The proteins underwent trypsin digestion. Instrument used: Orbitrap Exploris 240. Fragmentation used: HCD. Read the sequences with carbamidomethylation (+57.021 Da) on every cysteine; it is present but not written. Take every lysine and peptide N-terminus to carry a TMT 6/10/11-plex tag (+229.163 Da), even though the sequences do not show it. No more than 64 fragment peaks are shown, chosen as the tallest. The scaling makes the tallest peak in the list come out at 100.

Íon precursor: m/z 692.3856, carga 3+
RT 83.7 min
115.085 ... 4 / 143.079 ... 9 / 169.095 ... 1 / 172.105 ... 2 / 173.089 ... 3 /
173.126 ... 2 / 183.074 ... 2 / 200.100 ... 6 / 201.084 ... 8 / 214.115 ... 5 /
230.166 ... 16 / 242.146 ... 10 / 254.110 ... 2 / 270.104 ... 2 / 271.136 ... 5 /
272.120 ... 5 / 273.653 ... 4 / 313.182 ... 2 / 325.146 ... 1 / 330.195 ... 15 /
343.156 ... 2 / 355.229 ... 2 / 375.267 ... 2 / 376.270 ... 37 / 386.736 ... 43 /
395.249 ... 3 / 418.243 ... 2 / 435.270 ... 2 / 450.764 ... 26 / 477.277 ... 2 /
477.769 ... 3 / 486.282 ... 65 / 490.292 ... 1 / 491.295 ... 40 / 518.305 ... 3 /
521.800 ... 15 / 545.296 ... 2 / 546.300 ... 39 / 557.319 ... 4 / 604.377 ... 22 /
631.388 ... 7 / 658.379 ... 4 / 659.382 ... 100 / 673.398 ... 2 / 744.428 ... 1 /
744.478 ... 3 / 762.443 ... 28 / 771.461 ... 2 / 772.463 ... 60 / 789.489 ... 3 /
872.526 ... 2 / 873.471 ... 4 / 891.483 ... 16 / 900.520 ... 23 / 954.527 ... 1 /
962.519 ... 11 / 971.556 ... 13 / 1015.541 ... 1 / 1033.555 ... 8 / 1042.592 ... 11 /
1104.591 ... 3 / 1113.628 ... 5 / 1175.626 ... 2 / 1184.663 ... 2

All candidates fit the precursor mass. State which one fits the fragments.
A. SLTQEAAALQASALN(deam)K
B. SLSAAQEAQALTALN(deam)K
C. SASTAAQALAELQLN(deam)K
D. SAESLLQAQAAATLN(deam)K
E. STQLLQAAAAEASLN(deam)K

STQLLQAAAAEASLN(deam)K, candidate E.

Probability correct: 99%
Interpreted peaks: {"int(AA-CO)": 115.085, "int(AA)": 143.079, "int(QA-CO)": 172.105, "int(AE-CO)": 173.089, "int(AE-H2O)": 183.074, "int(QA)": 200.100, "int(AE)": 201.084, "int(AAA)": 214.115, "whole tag": 230.166, "int(QL)": 242.146, "int(AAE-H2O)": 254.110, "int(QAA)": 271.136, "int(AAE)": 272.120, "int(LQA)": 313.182, "int(AAAE)": 343.156, "int(QLL)": 355.229, "y1": 376.270, "b2": 418.243, "y2": 491.295, "a3": 518.305, "b3": 546.300, "y3": 604.377, "a4": 631.388, "b4": 659.382, "y4-H2O": 673.398, "y5-H2O": 744.428, "y5": 762.443, "b5": 772.463, "a6": 872.526, "y6-H2O": 873.471, "y6": 891.483, "b6": 900.520, "b7-NH3": 954.527, "y7": 962.519, "b7": 971.556, "y8-H2O": 1015.541, "y8": 1033.555, "b8": 1042.592, "y9": 1104.591, "b9": 1113.628, "y10": 1175.626, "b10": 1184.663}